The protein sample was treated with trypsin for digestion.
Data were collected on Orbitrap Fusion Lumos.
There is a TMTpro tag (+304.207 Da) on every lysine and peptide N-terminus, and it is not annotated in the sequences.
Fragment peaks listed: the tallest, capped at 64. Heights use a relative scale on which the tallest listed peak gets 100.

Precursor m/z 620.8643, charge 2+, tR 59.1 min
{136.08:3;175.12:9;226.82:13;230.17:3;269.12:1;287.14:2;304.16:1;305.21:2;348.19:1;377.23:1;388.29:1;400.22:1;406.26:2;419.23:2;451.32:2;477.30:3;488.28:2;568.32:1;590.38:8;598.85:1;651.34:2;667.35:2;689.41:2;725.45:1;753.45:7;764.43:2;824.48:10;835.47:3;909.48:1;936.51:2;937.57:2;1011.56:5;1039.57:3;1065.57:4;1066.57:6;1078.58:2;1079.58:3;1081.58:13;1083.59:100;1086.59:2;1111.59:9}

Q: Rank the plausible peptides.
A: {"TALYAIER": 0.99}

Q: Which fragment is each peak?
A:
mz,ion
136.08,imm Y
175.12,y1
287.14,y2-NH3
304.16,y2
305.21,whole tag
348.19,internal ALY
400.22,y3-NH3
406.26,b1
419.23,internal ALYA
477.30,b2
488.28,y4
590.38,b3
651.34,y5
725.45,a4
753.45,b4
764.43,y6
824.48,b5
835.47,y7
937.57,b6

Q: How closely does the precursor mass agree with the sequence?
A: The calculated value is m/z 620.8647, and the resulting error is -0.6 ppm.

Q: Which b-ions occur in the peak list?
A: b1, b2, b3, b4, b5 and b6.

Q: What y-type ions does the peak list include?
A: y1, y2, y4, y5, y6 and y7.